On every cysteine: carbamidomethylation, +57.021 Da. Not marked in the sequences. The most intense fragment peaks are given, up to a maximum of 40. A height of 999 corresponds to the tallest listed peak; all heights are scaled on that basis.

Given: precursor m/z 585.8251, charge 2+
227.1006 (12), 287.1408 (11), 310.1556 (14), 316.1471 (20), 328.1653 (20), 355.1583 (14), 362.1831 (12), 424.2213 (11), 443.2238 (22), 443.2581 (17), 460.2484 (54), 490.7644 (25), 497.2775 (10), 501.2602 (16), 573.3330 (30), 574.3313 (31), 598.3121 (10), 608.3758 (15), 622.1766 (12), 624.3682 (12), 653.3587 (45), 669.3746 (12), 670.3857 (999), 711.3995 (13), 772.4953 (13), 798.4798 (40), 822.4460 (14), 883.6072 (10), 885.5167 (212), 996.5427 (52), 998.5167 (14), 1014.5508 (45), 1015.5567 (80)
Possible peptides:
#1 GVESKPLVGER | 0.99
Modified residues: none; Calculated mass: 1169.6404 Da; Precursor error: -4.1 ppm; Intensity explained: 80%; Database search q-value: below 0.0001; Protein match: Fibronectin (LOC113044581, A0A6P6JME4); Residues: 984-994; Observed mass: 1169.636 Da; Order not shown by the fragments: G1-V2, V8-R11
Assigned peaks: 460.2484 is y4, 573.3330 is y5, 670.3857 is y6, 798.4798 is y7, 885.5167 is y8, 443.2581 is y8²⁺, 1014.5508 is y9, 501.2602 is b5, 598.3121 is b6, 711.3995 is b7, 443.2238 is y4-NH3, 653.3587 is y6-NH3, 355.1583 is b4-H2O, 316.1471 is int. VES

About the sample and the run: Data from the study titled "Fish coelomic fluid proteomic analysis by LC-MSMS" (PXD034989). Peptides were generated by digestion with trypsin. MS/MS acquired on timsTOF Pro.